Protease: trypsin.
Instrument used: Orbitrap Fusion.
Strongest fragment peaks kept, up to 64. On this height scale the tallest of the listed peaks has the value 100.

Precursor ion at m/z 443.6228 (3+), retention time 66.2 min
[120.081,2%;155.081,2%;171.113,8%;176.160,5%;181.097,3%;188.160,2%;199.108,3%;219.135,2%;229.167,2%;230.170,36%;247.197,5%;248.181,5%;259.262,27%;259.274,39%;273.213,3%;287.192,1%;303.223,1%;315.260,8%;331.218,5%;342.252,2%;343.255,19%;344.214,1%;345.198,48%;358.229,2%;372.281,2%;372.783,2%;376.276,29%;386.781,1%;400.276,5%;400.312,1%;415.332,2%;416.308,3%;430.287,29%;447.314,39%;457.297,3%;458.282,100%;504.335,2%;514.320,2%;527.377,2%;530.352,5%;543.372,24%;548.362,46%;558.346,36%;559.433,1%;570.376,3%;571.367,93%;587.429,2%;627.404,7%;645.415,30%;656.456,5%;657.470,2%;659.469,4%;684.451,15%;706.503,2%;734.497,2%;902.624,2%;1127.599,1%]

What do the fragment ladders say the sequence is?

The precursor is at m/z 443.6228, its charge is 3+, and its neutral mass is 1327.847 Da.

y ladder from the C-terminus, baseline water + proton = 19.018:
y1 376.276: +357.258 = K(+229.16)
y2 447.314: +71.038 = A
y3 548.362: +101.048 = T
y4 645.415: +97.053 = P
The whole peptide (MH+) lies 683.44 above the last y ion, matching a gap, left open

b ions read from the N-terminal end; the starting point is a proton (1.007):
b1 345.198: +344.191 = D with the terminal +229.16
b2 458.282: +113.084 = L/I
b3 571.367: +113.085 = L/I
b4 684.451: +113.084 = L/I

The peptide [TMT6plex]-DLLLPTAK[TMT6plex] is the match, with a theoretical mass of 1327.848 Da. Note that the steps do not separate L from I.

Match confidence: 0.99
Peak assignments:
internal-PT-CO 171.113
internal-PT-H2O 181.097
internal-PT 199.108
whole tag 230.170
b1 345.198
y1 376.276
a2 430.287
y2 447.314
b2 458.282
y3-H2O 530.352
a3 543.372
y3 548.362
b3 571.367
y4-H2O 627.404
y4 645.415
a4 656.456
b4 684.451